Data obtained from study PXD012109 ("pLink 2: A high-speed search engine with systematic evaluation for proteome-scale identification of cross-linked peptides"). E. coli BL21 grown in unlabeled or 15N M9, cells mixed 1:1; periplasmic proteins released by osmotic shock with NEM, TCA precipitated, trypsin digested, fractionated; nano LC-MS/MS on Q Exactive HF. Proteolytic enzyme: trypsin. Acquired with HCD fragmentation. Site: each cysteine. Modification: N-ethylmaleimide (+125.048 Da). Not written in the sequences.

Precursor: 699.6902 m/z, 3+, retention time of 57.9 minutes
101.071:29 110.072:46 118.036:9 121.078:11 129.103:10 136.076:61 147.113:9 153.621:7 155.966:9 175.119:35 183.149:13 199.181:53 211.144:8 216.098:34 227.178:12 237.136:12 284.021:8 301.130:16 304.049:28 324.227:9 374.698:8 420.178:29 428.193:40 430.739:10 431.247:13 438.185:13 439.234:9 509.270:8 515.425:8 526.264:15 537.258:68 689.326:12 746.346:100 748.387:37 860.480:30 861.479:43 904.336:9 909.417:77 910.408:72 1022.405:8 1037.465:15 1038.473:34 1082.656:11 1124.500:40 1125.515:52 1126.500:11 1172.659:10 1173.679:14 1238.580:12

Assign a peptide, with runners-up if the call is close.
HYHVPLLLSQYGYSTYR
Estimated probability: 99%

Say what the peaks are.
- 101.07: imm. Q
- 110.07: imm. H
- 136.08: imm. Y
- 175.12: y1
- 183.15: internal PL-CO
- 199.18: internal LL-CO
- 211.14: internal PL
- 216.10: internal SQ
- 227.18: internal LL
- 237.14: internal HV
- 301.13: b2
- 324.23: internal PLL
- 420.18: b3-H2O
- 430.74: b7++
- 438.19: b3
- 439.23: y3
- 526.26: y4
- 537.26: b4
- 689.33: y5
- 746.35: y6
- 860.48: b7
- 909.42: y7
- 1037.47: y8
- 1124.50: y9

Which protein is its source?
5-hydroxyisourate hydrolase (hiuH, Q8XB75), residues 119 to 135.

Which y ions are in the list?
y1, y3, y4, y5, y6, y7, y8 and y9.

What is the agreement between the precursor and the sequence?
By calculation the m/z is 699.6899, which means an error of +0.4 ppm.